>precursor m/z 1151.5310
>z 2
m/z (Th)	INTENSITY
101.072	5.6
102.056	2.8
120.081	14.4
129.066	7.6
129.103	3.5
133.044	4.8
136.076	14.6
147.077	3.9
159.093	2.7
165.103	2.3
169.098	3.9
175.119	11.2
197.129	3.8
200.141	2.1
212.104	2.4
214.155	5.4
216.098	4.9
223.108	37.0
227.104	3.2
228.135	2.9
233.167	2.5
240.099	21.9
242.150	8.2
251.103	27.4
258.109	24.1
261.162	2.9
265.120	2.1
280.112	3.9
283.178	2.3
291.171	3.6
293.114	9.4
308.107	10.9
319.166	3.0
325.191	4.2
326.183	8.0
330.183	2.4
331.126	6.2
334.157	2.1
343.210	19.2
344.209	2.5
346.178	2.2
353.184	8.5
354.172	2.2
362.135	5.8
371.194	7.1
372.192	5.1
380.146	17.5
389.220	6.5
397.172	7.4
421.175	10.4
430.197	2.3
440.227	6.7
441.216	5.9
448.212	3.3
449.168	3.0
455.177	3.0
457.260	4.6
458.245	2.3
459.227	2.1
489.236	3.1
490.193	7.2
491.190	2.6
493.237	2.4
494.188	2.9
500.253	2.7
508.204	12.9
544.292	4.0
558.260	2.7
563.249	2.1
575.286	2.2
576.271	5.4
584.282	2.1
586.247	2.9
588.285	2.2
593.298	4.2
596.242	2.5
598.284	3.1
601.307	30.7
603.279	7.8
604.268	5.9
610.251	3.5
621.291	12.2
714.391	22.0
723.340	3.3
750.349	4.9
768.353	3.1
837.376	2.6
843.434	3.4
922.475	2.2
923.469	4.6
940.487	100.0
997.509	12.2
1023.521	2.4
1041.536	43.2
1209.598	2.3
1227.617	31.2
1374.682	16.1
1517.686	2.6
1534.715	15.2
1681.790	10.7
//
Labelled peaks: 101.072 = Q immonium; 102.056 = E immonium; 120.081 = F immonium; 133.044 = C(cam) immonium; 136.076 = Y immonium; 159.093 = W immonium; 169.098 = int. PA; 175.119 = y1; 212.104 = int. NP; 214.155 = int. QL-CO; 223.108 = a2; 227.104 = int. PE; 233.167 = int. LF-CO; 240.099 = int. EQ-H2O; 242.150 = int. QL; 251.103 = b2; 258.109 = int. EQ; 261.162 = int. LF; 265.120 = int. YE-CO; 280.112 = int. FC(cam)-CO; 293.114 = int. YE; 308.107 = int. FC(cam); 326.183 = y3-NH3; 334.157 = int. FW; 343.210 = y3; 353.184 = int. EQL-H2O; 362.135 = b3-H2O; 371.194 = int. EQL; 380.146 = b3; 389.220 = int. QLF; 421.175 = int. YEQ; 440.227 = y4-NH3; 455.177 = int. FC(cam)F; 490.193 = b4-H2O; 494.188 = int. C(cam)FW; 508.204 = b4; 584.282 = y6-NH3; 593.298 = a5; 598.284 = int. PEIGSN; 601.307 = y6; 603.279 = b5-H2O; 604.268 = b5-NH3; 621.291 = b5; 714.391 = y7; 750.349 = b6-H2O; 768.353 = b6; 843.434 = y8; 922.475 = y9-H2O; 923.469 = y9-NH3; 940.487 = y9; 1023.521 = y10-H2O; 1041.536 = y10; 1209.598 = y11-H2O; 1227.617 = y11; 1374.682 = y12; 1517.686 = y13-NH3; 1534.715 = y13; 1681.790 = y14
Peptide matches:
1) SYEQLFC(cam)FWTPEIGSNPAR, probability 0.99
Monoisotopic mass: 2301.0525 Da; Error: -2.2 ppm; Matched intensity: 81%; Bond coverage: 14 of 18; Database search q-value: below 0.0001; Organism: Neurospora crassa; Observed mass: 2301.047 Da

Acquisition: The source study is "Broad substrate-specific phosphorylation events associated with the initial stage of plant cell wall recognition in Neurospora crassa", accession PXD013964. The sample comes from Neurospora crassa. Conditions of this sample: strain: FGSC 2489; genotype: wild type; medium: Vogel's salts, pre-grown on 2% sucrose; treatment: D-xylose; dose: 2 mM; time: 2 minute. The enzyme used for digestion was trypsin. Mass spectrometer used: Q Exactive.